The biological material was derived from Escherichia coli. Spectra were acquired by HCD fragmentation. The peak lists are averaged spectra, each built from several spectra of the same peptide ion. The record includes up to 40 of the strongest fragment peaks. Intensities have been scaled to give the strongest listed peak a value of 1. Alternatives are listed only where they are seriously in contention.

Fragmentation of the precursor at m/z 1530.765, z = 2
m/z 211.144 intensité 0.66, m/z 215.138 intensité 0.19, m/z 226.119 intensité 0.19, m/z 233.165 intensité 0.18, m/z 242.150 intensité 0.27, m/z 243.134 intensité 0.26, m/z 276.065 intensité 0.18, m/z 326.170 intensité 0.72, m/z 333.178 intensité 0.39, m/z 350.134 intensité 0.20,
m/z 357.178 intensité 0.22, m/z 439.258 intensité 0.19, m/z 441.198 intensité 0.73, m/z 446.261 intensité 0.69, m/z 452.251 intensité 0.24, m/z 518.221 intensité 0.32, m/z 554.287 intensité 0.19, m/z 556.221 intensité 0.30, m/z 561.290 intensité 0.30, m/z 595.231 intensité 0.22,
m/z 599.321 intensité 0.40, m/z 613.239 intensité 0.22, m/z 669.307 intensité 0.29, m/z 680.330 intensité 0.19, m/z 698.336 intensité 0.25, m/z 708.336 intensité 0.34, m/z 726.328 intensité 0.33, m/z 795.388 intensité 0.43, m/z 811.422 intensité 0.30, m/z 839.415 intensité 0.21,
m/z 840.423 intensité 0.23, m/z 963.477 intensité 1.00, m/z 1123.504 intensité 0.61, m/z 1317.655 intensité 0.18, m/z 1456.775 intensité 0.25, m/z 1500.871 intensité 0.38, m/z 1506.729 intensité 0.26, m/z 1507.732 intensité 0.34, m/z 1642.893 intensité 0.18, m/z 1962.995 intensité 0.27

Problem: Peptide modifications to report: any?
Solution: Yes, the following: deamidation on N6 and carbamidomethylation on C19.

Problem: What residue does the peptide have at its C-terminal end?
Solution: Lysine (K).

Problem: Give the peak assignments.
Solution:
- b2+, 211.144
- int(IE-CO), 215.138
- int(IE), 243.134
- int(PLD), 326.170
- y3+, 333.178
- int(SFD), 350.134
- int(IEN), 357.178
- b4+, 439.258
- int(PLDD), 441.198
- y4+, 446.261
- int(PASFD), 518.221
- b5+, 554.287
- int(PLDDN(+0.98)), 556.221
- y5+, 561.290
- int(PLDDN(+0.98)G), 613.239
- b6+, 669.307
- a7+, 698.336
- b7+, 726.328
- y7+, 795.388
- a8+, 811.422
- b8+, 839.415
- b8+ isotope, 840.423
- y9+, 963.477
- y10+, 1123.504
- y12-H2O+, 1317.655
- y14+, 1506.729
- y14+ isotope, 1507.732

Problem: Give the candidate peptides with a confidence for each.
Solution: LPLDDN(+0.98)GILFIENVGNLVC(+57.02)PASFDLGEK
Match confidence: 99%

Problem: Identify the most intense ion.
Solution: m/z 963.477: y9+, the last 9 residues (PASFDLGEK), charge 1+.